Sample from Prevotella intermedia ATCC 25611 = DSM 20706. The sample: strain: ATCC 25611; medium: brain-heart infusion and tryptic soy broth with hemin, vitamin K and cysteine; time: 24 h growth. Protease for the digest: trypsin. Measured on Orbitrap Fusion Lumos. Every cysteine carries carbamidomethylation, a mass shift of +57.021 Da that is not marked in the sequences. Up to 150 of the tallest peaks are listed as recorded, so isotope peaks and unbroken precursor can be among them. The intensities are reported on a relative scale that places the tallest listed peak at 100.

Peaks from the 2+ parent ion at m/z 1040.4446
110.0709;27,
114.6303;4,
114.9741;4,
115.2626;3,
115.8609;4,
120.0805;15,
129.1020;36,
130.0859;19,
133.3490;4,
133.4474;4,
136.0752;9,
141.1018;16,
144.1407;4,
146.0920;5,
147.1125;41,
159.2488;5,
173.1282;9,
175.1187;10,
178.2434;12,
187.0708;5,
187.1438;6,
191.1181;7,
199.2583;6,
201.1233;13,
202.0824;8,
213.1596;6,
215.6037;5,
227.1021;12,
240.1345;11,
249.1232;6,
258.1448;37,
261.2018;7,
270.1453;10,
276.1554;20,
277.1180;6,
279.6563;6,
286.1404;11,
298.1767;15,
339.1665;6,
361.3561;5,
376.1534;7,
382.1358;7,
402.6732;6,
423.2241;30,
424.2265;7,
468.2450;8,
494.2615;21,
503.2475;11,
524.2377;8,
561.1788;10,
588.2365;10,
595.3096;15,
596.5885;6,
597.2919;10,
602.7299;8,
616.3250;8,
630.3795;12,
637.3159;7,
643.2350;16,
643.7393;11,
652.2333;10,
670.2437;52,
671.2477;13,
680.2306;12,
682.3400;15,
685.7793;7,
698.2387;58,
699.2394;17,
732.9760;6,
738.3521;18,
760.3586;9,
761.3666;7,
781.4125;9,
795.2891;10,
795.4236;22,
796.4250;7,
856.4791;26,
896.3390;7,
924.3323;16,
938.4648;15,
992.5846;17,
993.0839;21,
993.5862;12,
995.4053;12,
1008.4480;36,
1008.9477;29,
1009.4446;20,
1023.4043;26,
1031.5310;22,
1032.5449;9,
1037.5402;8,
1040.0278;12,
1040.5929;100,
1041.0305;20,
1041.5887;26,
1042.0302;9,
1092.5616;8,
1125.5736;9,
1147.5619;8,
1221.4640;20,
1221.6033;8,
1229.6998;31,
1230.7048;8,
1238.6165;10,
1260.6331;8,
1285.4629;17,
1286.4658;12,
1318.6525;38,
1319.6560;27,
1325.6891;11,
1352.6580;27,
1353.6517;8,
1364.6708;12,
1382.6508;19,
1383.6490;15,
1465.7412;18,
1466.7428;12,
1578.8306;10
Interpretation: SGGDEDHPEVM[Oxidation]DLSTAFEK (prob. 99%)
Formula: C86H130N22O36S
Calculated monoisotopic mass: 2078.8739 Da
Mass error: +0.4 ppm
Intensity explained: 50%
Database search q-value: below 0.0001
Observed mass: 2078.875 Da
Order taken from the database: S1-G3, D4-D6, M11-D12
Fragment annotation:
mz,ion
147.1125,y1
276.1554,y2
423.2241,y3
494.2615,y4
595.3096,y5
682.3400,y6
795.4236,y7
1382.6508,y12
760.3586,y13++
202.0824,b3
561.1788,b6
698.2387,b7
795.2891,b8
924.3323,b9
1023.4043,b10
1285.4629,b12
643.2350,b12++
129.1020,y1-H2O
130.0859,y1-NH3
258.1448,y2-H2O
1092.5616,y10-CH4SO
1221.6033,y11-CH4SO
1318.6525,y12-CH4SO
680.2306,b7-H2O
1221.4640,b12-CH4SO
670.2437,a7
896.3390,a9
995.4053,a10
1008.4480,precursor-CH4SO++
376.1534,EVM[Oxidation] internal
382.1358,EDH internal
588.2365,PEVM[Oxidation]D internal
110.0709,immonium H
120.0805,immonium F
424.2265,y3 13C
643.7393,b12++ 13C
671.2477,a7 13C
699.2394,b7 13C
796.4250,y7 13C
1008.9477,precursor-CH4SO++ 13C
1009.4446,precursor-CH4SO++ 13C2
1286.4658,b12 13C
1319.6560,y12-CH4SO 13C
1383.6490,y12 13C